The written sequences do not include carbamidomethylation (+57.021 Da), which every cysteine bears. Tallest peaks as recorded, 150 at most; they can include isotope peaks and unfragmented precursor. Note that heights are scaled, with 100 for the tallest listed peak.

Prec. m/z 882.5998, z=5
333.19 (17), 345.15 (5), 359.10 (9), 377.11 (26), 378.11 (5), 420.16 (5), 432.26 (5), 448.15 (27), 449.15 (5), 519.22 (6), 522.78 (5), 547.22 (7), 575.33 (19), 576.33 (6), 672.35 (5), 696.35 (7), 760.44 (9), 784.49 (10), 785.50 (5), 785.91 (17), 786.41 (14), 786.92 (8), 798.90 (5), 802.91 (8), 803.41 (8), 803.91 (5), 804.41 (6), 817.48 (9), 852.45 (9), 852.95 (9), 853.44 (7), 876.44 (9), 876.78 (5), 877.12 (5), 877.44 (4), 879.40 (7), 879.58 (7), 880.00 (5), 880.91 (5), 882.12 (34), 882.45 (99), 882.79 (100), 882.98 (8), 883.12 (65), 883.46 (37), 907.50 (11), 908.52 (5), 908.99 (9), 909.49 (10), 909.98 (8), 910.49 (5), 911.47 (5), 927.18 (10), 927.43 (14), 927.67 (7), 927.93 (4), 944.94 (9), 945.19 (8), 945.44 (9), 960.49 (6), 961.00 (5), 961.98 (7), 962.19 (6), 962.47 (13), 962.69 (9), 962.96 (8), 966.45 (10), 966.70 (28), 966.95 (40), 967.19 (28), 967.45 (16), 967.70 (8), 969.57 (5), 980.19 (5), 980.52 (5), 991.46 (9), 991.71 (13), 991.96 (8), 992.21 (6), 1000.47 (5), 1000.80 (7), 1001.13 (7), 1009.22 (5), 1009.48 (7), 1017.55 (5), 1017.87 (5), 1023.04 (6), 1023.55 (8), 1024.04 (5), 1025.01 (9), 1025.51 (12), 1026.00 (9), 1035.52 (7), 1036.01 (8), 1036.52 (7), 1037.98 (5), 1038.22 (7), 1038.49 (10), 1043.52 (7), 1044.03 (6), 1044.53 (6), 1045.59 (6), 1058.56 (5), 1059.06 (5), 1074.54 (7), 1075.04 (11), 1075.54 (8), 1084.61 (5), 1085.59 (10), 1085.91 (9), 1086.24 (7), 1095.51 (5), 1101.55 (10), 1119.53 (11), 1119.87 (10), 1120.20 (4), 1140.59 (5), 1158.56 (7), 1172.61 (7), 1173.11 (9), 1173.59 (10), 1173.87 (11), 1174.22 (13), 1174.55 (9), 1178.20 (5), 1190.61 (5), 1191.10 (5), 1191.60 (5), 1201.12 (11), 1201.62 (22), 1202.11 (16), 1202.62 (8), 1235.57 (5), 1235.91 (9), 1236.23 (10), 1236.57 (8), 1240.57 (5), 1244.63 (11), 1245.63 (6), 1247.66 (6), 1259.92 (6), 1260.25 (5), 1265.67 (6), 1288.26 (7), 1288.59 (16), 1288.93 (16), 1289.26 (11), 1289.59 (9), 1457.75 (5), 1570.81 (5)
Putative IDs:
#1 CTDAVSAWYNEIKDYDYNDYTNHPGAMIGHFTQVVWK | 90%
Formula: C199H278N50O61S2 | Precursor error: -0.1 ppm | Bond coverage: 14 of 36 | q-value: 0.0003 | Protein match: ShKT domain-containing protein (NEMVEDRAFT_v1g240821, A7RUQ3) | Residues: 158-194 | Species: Nematostella vectensis | Order not fixed by the main ion series: C1-D3, S6-A7, W8-I12, K13-D19, N22-H23, P24-G29, T32-V34, W36-K37
Explained peaks:
y2 333.19
b3-H2O 359.10
b3 377.11
b3 isotope 378.11
a4 420.16
y3 432.26
b4 448.15
b4 isotope 449.15
a5 519.22
y8++ 522.78
b5 547.22
y6 760.44
y14++ 785.91
y14++ isotope 786.41
y14++ 2nd isotope 786.92
y7 907.50
y16++ 911.47
y17++ 961.98
y25+++ 1000.47
y25+++ isotope 1000.80
y25+++ 2nd isotope 1001.13
y18++ 1043.52
y18++ isotope 1044.03
y18++ 2nd isotope 1044.53
y30+++ 1235.57
y30+++ isotope 1235.91
y30+++ 2nd isotope 1236.23
y30+++ 3rd isotope 1236.57
y32+++ 1288.26
y32+++ isotope 1288.59
y32+++ 2nd isotope 1288.93
y32+++ 3rd isotope 1289.26
y14 1570.81

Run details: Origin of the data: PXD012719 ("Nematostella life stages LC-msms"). The sample derives from Nematostella vectensis. Proteins were subjected to digestion with trypsin. Instrument and fragmentation method: Q Exactive, HCD.